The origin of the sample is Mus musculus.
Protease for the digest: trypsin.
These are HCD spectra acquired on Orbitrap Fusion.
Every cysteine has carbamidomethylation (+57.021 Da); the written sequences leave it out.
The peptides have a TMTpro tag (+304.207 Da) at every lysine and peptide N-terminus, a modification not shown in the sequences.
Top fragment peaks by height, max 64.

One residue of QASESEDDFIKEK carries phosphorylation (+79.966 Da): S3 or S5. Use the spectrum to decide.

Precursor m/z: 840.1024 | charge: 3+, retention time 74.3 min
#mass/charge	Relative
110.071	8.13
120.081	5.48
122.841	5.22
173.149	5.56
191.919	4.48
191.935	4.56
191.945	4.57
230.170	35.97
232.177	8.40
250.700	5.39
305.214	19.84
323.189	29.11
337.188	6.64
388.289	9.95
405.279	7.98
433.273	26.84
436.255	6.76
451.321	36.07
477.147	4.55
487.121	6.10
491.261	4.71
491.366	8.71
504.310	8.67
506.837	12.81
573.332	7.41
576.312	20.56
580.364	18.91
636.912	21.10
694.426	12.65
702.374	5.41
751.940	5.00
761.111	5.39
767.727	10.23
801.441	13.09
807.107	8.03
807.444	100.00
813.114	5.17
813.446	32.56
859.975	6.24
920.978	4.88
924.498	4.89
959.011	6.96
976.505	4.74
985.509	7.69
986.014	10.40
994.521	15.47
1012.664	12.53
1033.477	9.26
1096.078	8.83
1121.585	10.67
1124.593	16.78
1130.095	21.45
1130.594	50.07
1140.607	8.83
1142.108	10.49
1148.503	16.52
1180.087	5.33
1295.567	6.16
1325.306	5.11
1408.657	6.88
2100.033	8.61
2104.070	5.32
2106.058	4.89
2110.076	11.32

When tested against y9(2+) at 859.975 and y10(2+) at 924.498, the placement at S3 holds and the placement at S5 does not. S3 bears the modification, and the peptide is QAS(ph)ESEDDFIKEK.

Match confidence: 0.99
Assigned peaks:
mz,ion
120.081,Imm-F
305.214,whole tag
405.279,a1
433.273,b1
451.321,y1
504.310,b2
506.837,y3(2+)
573.332,b3-H3PO4
580.364,y2
636.912,y5(2+)
694.426,y6(2+)
702.374,b4-H3PO4
751.940,y7(2+)
807.444,prec-H3PO4(3+)
859.975,y9(2+)
920.978,b11-H3PO4(2+)
924.498,y10(2+)
959.011,y11-H3PO4(2+)
985.509,b12-H3PO4(2+)
986.014,b12-H3PO4(2+) isotope
994.521,y12-H3PO4(2+)
1012.664,y3
1033.477,b7-H3PO4
1148.503,b8-H3PO4
1295.567,b9-H3PO4
1408.657,b10-H3PO4